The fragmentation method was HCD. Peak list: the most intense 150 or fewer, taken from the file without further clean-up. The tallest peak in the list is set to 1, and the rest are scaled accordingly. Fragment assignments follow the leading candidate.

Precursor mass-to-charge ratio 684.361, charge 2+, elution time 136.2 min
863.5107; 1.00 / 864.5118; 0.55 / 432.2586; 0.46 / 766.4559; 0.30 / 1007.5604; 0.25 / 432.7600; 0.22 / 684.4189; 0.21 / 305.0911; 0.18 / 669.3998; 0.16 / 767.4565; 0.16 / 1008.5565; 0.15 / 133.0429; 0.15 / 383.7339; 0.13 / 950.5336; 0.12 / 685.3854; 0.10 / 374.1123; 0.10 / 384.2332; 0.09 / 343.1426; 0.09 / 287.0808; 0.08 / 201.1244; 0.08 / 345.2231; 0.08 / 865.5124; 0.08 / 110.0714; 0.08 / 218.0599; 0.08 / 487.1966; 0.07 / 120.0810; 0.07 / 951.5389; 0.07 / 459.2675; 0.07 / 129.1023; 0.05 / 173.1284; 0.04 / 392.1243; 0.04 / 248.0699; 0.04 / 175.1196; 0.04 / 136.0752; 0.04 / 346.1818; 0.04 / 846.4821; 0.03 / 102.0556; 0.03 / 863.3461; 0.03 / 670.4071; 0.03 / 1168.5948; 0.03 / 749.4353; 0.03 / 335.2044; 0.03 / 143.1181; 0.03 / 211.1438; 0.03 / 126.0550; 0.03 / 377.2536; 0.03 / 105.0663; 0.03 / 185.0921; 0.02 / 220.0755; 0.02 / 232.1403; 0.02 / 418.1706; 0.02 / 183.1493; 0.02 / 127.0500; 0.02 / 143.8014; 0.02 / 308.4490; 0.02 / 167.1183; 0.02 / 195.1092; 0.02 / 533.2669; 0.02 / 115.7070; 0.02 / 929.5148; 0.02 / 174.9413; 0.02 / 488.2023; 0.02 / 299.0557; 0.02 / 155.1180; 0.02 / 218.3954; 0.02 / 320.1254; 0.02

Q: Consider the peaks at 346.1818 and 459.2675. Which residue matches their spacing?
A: gap=113.0857; residue=leucine or isoleucine (L/I); residue mass=113.0841

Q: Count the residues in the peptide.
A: Peptide length = 13 residues.

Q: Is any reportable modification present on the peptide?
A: Yes. Mods: carbamidomethylation on C3.

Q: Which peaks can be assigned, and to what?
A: 133.0429 (immonium C(cam)), 173.1284 (a2), 175.1196 (y1), 183.1493 (int(PI-CO)), 185.0921 (int(SP)), 201.1244 (b2), 211.1438 (int(PI)), 218.0599 (int(C[Carbamidomethyl]G)), 220.0755 (int(SC[Carbamidomethyl]-CO)), 232.1403 (y2), 248.0699 (int(SC[Carbamidomethyl])), 287.0808 (int(SC[Carbamidomethyl]G-H2O)), 305.0911 (int(SC[Carbamidomethyl]G)), 335.2044 (y6 2+), 343.1426 (b3-H2O), 346.1818 (y3), 383.7339 (y7 2+), 384.2332 (y7 2+ isotope), 392.1243 (int(SC[Carbamidomethyl]GS)), 418.1706 (b4), 432.2586 (y8 2+), 432.7600 (y8 2+ isotope), 459.2675 (y4), 487.1966 (b5-H2O), 488.2023 (b5-H2O isotope), 669.3998 (y6), 670.4071 (y6 isotope), 749.4353 (y7-NH3), 766.4559 (y7), 767.4565 (y7 isotope), 846.4821 (y8-NH3), 863.5107 (y8), 864.5118 (y8 isotope), 865.5124 (y8 2nd isotope), 950.5336 (y9), 951.5389 (y9 isotope), 1007.5604 (y10), 1008.5565 (y10 isotope)

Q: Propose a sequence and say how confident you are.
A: ISC[Carbamidomethyl]GSPPPILNGR
Reliability: very high
Other candidates: none

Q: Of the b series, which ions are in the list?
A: b2 and b4.

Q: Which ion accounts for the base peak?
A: It is y8 at m/z 863.5107: the last 8 residues (PPPILNGR), charge 1+.

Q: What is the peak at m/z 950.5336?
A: You are looking at y9 at m/z 950.5336, which corresponds to the last 9 residues (SPPPILNGR), charge 1+.